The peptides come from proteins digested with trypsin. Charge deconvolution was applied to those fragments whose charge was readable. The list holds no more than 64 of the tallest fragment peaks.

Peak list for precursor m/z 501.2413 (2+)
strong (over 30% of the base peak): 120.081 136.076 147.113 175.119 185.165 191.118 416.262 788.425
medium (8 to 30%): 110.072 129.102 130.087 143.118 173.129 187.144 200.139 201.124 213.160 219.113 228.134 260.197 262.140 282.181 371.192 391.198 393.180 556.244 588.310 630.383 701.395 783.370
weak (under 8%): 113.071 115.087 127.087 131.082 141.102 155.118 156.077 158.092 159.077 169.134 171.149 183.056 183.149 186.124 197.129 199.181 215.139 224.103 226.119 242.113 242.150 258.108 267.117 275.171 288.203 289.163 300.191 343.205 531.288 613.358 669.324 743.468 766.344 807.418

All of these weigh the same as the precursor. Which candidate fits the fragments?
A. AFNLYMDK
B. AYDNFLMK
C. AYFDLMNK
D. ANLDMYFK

Choice A, AFNLYMDK.

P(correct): 99%
Assignments:
- Imm-F, 120.081
- a2+, 191.118
- Imm-Y, 136.076
- y1+, 147.113
- y1-H2O+, 129.102
- y2+, 262.140
- y1-NH3+, 130.087
- y3+, 393.180
- y4+, 556.244
- y6+, 783.370
- b2+, 219.113
- internal NLY, 391.198
- y5+, 669.324
- y6-NH3+, 766.344